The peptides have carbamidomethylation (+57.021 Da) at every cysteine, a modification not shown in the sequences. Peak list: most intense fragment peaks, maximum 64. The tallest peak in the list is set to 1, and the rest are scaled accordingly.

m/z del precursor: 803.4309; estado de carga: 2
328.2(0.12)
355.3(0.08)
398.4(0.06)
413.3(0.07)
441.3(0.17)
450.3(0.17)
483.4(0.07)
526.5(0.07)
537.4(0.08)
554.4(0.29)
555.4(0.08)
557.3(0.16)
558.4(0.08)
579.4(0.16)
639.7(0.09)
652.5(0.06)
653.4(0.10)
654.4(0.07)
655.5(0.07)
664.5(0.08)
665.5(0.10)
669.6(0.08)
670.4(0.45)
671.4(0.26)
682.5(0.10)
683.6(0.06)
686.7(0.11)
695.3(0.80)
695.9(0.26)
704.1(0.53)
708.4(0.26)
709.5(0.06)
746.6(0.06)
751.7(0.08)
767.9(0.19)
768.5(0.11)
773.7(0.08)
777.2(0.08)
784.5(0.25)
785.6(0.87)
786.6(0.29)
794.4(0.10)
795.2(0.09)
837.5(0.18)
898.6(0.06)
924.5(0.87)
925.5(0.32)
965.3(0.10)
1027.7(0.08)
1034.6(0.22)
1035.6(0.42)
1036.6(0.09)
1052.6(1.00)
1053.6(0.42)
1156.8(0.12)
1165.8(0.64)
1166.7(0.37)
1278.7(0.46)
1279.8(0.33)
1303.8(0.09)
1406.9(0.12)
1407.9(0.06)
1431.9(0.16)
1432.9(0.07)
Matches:
1. AKQLIQSEEEFKR (confidence 99%)
Modifications: none | Error: -3.1 ppm | Intensity explained: 59% | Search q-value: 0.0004 | From protein: Monothiol bacilliredoxin BrxC (brxC, P39914) | Protein positions: 2-14 | Residues whose order the peaks leave open: A1-K2
What each peak is:
b3 328.2
a4 413.3
b4 441.3
y3 450.3
a5 526.5
b5-NH3 537.4
b5 554.4
b5 isotope 555.4
y4 579.4
b11 2+ 652.5
b6-H2O 664.5
b6-NH3 665.5
b6 682.5
y11 2+ 704.1
y5 708.4
y5 isotope 709.5
prec-H2O 2+ 794.4
y6 837.5
b8 898.6
y7 924.5
y7 isotope 925.5
b9 1027.7
y8-H2O 1034.6
y8 1052.6
y8 isotope 1053.6
b10 1156.8
y9 1165.8
y9 isotope 1166.7
y10 1278.7
y10 isotope 1279.8
b11 1303.8
y11 1406.9
y11 isotope 1407.9
b12 1431.9
b12 isotope 1432.9

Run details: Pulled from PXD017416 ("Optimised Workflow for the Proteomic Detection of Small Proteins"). Sample from Bacillus subtilis subsp. subtilis str. 168. Recorded for this sample: strain: 168 trp+; material: cells (intracellular proteins); extract: Arg-C digest; method: LTQ Orbitrap Elite, CID. Fragmentation mode: CID. MS2 resolution: low (0.5 m/z tolerance).